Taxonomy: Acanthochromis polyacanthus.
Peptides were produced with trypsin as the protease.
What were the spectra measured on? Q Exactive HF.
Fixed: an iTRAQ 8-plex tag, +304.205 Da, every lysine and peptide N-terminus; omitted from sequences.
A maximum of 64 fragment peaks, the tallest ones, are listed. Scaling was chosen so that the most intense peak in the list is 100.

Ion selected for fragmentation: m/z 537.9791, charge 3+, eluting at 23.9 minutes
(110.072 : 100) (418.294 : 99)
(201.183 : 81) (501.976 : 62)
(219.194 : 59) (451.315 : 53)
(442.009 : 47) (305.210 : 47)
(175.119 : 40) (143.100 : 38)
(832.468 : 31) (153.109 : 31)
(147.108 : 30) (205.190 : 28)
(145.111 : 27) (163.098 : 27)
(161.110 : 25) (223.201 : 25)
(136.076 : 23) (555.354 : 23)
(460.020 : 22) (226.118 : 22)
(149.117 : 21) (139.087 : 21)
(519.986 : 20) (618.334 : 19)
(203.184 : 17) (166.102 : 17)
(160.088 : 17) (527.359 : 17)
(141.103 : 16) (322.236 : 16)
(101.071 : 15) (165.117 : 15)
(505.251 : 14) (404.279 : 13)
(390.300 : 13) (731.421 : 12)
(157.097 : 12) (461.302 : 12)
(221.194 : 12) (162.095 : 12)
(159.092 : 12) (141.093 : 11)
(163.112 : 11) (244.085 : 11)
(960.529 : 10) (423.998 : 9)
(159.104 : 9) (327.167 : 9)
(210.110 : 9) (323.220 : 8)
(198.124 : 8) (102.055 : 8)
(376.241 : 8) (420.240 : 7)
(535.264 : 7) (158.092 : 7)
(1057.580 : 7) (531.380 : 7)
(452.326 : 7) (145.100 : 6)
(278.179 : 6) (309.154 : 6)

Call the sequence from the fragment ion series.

The 3+ precursor ion, m/z 537.9791, has neutral mass 1610.915 Da.

Reading from the C-terminal end, the y series starts at water plus a proton (19.018):
y1 175.119: +156.101 = R
y(n) 505.251: +330.132 = residues not identified by this step
y(n) 618.334: +113.083 = L/I
y(n) 731.421: +113.087 = L/I
y(n) 832.468: +101.047 = T
y(n) 960.529: +128.061 = Q
y(n) 1057.580: +97.051 = P
Remaining mass between the last y ion and MH+: 554.34 = a gap that may be H + L/I, after taking off the terminal +304.21 (this step gives no order)

We read the b series from the N-terminus, starting from a proton (1.007):
b1 418.294: +417.287 = L/I with the terminal +304.21
b2 555.354: +137.060 = H

Putting the steps together: LHPQTLL<gap 330.132>R. This is not a full sequence. I and L are not distinguished.

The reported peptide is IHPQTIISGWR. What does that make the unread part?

The gap of 330.132 is SGW, calculated 330.133.
Whole peptide: calculated 1610.920 Da, measured 1610.915.

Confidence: almost certain
Ions assigned: 110.072: immonium H, 418.294: b1, 305.210: tag ion, 175.119: y1, 832.468: y7, 555.354: b2, 618.334: y5, 527.359: a2, 101.071: immonium Q, 505.251: y4, 390.300: a1, 731.421: y6, 159.092: immonium W, 960.529: y8, 327.167: internal-PQT, 158.092: y1-NH3, 1057.580: y9, 278.179: b2++, 309.154: internal-PQT-H2O